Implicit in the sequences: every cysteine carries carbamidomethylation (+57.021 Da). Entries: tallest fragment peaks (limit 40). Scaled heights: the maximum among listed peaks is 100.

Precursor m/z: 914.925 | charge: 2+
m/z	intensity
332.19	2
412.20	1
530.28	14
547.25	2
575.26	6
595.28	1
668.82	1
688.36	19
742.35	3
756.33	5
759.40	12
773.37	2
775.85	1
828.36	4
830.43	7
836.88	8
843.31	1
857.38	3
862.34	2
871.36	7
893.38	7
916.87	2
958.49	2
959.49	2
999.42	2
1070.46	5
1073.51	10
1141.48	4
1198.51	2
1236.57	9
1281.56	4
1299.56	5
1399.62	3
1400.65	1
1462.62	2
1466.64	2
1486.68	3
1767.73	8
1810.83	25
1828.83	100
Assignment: GVWSYYDQAAGTPTGQK 99%
Monoisotopic mass: 1827.8428 Da
Bonds covered: 12 of 16
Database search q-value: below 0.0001
Protein: RRM domain-containing protein (PDIGIT_LOCUS13774, A0A9W4XR55)
Species: Periconia digitata
Annotation: 332.19 [y3], 412.20 [b4-H2O], 530.28 [y5], 575.26 [b5-H2O], 688.36 [y7], 756.33 [b6], 759.40 [y8], 828.36 [y15-NH3(2+)], 830.43 [y9], 836.88 [y15(2+)], 871.36 [b7], 958.49 [y10], 959.49 [y10 M+1], 999.42 [b8], 1070.46 [b9], 1073.51 [y11], 1141.48 [b10], 1198.51 [b11], 1236.57 [y12], 1281.56 [b12-H2O], 1299.56 [b12], 1399.62 [y13], 1486.68 [y14], 1828.83 [precursor]

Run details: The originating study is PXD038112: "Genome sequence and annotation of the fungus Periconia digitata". Sample from Periconia digitata. Sample conditions: strain: Y3 (CNCM I-4278); material: mycelium. Protein digestion was performed with trypsin. The peptides were measured on timsTOF Pro.